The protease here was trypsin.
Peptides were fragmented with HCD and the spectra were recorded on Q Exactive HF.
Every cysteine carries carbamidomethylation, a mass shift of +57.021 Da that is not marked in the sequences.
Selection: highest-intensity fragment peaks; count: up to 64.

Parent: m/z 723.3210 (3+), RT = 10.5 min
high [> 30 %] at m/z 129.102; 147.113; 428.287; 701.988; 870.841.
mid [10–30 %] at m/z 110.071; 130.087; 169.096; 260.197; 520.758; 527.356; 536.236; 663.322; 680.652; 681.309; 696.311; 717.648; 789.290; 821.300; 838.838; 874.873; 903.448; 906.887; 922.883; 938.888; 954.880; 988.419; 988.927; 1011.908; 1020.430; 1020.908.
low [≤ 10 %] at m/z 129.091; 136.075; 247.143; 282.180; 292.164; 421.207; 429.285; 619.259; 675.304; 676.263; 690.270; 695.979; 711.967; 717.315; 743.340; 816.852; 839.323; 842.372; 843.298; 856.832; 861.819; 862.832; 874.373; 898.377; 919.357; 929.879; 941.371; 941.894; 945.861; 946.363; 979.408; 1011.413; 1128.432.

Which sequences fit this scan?
KYEDM[Oxidation]CPSTHNM[Oxidation]DVPAIK
Match confidence: very high
Also possible: none

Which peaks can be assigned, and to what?
* 110.07 = Imm-H
* 129.10 = y1-H2O
* 130.09 = y1-NH3
* 136.08 = Imm-Y
* 147.11 = y1
* 169.10 = internal PA
* 260.20 = y2
* 282.18 = internal PAI
* 292.16 = b2
* 421.21 = b3
* 428.29 = y4
* 520.76 = y9^2
* 527.36 = y5
* 536.24 = b4
* 663.32 = y12^2
* 690.27 = b11^2
* 701.99 = precursor-CH4SO^3
* 717.32 = precursor-H2O^3
* 717.65 = precursor-NH3^3
* 743.34 = y13^2
* 816.85 = y14^2
* 821.30 = b13^2
* 842.37 = y15-CH4SO^2
* 843.30 = b6
* 861.82 = b14-H2O^2
* 870.84 = b14^2
* 874.37 = y15^2
* 874.87 = y15^2+i
* 903.45 = y8
* 919.36 = b15^2
* 929.88 = y16-H2O^2
* 938.89 = y16^2
* 945.86 = b16-H2O^2
* 946.36 = b16-NH3^2
* 954.88 = b16^2
* 1011.41 = b17^2
* 1011.91 = y17-NH3^2
* 1020.43 = y17^2
* 1128.43 = b9

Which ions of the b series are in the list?
b2, b3, b4, b6, b9, b11, b13, b14, b15, b16 and b17.

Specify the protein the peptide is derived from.
Translation initiation factor 5A C-terminal domain-containing protein (F2P81_019665, A0A6A4S8N5), residues 124 to 141; it is shared, with other genes numbering 1.

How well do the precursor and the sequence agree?
That is an error of +1.3 ppm, since the calculated m/z is 723.3201.

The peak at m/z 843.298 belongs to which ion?
The ion observed at m/z 843.298 is b6. It represents the first 6 residues (KYEDMC), charge 1+.